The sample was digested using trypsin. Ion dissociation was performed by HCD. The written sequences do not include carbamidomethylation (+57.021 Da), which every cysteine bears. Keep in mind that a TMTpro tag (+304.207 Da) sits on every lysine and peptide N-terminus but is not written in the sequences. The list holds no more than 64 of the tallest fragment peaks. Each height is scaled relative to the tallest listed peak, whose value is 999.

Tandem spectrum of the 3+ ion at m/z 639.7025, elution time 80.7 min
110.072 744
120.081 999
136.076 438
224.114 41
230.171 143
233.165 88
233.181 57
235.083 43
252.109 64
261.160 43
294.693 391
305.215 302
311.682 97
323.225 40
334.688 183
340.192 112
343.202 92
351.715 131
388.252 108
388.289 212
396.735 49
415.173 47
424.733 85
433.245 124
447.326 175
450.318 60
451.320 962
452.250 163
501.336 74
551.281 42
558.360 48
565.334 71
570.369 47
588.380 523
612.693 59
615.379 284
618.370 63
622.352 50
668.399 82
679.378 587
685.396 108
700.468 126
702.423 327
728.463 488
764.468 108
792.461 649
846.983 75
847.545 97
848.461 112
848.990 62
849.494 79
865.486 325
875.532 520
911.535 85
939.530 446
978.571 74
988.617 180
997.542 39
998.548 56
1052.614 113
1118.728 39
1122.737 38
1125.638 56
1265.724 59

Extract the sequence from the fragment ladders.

The 3+ precursor ion, m/z 639.7025, has neutral mass 1916.086 Da.

y series | from C-terminus | start H2O + H+ (19.018):
y1 451.320: +432.302 = K(+304.21)
y2 588.380: +137.060 = H
y3 702.423: +114.043 = N
y4 865.486: +163.063 = Y
y5 978.571: +113.085 = L/I
y6 1125.638: +147.067 = F
MH+ exceeds the last y ion by 791.45, corresponding to residues left unassigned

Reading from the N-terminal end, the b series starts at a proton (1.007):
b1 452.250: +451.243 = M(+15.99) with the terminal +304.21
b2 565.334: +113.084 = L/I
b3 622.352: +57.018 = G
b4 679.378: +57.026 = G
b5 792.461: +113.083 = L/I
b6 939.530: +147.069 = F
b7 1052.614: +113.084 = L/I

M[Oxidation]IGGLFIYNHK is the matched peptide, and its calculated mass is 1916.084 Da. The mass differences alone cannot distinguish L from I.

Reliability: 99%
Peak labels:
* 110.07 = H immonium
* 120.08 = F immonium
* 136.08 = Y immonium
* 224.11 = internal NH-CO
* 233.17 = internal LF-CO
* 252.11 = internal NH
* 261.16 = internal LF
* 294.69 = y2²⁺
* 305.22 = intact tag
* 343.20 = y3-NH3²⁺
* 351.72 = y3²⁺
* 415.17 = internal YNH
* 424.73 = y4-NH3²⁺
* 433.25 = y4²⁺
* 451.32 = y1
* 452.25 = b1
* 501.34 = b2-CH4SO
* 558.36 = b3-CH4SO
* 565.33 = b2
* 570.37 = y2-H2O
* 588.38 = y2
* 615.38 = b4-CH4SO
* 618.37 = prec-CH4SO³⁺
* 622.35 = b3
* 679.38 = b4
* 685.40 = y3-NH3
* 702.42 = y3
* 728.46 = b5-CH4SO
* 764.47 = a5
* 792.46 = b5
* 848.46 = y4-NH3
* 865.49 = y4
* 875.53 = b6-CH4SO
* 911.54 = a6
* 939.53 = b6
* 978.57 = y5
* 988.62 = b7-CH4SO
* 1052.61 = b7
* 1125.64 = y6
* 1265.72 = b9-CH4SO